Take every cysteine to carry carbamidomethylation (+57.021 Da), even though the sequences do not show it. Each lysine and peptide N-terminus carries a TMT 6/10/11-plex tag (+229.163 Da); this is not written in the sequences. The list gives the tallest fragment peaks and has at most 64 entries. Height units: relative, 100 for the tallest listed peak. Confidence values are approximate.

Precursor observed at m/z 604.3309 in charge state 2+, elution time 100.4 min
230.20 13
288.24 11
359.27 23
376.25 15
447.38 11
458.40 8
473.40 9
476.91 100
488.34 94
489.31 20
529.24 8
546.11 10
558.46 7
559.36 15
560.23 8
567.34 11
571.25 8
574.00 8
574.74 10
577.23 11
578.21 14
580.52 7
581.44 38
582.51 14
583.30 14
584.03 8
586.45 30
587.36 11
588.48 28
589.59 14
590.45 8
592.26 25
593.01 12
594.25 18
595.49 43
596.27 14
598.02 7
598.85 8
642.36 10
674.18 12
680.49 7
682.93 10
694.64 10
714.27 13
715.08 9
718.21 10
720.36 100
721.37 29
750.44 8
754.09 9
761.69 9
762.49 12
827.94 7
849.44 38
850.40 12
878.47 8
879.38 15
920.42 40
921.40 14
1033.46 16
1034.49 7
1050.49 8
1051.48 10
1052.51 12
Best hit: T(fo)VFDEAIR, highly likely
Modified residues: formylation on T1 | Calculated monoisotopic mass: 1206.6447 Da | Precursor mass error: +2.1 ppm | Cleavages seen: 5 of 7 | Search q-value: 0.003 | Measured neutral mass: 1206.647 Da
Peak assignments: y2 = 288.24; y3 or b1 = 359.27; b2 = 458.40; y4 = 488.34; y4 isotope = 489.31; p-H2O++ = 595.49; b4 = 720.36; b4 isotope = 721.37; y6 = 750.44; y7 = 849.44; y7 isotope = 850.40; b6 = 920.42; b6 isotope = 921.40; b7 = 1033.46; b7 isotope = 1034.49

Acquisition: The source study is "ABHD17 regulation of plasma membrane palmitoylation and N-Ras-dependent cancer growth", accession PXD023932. Species of origin: Homo sapiens. The sample: strain: OCI-AML3; material: cells. The digestion used trypsin. The peptide ions were fragmented by CID. Fragment m/z values are accurate only to about 0.5.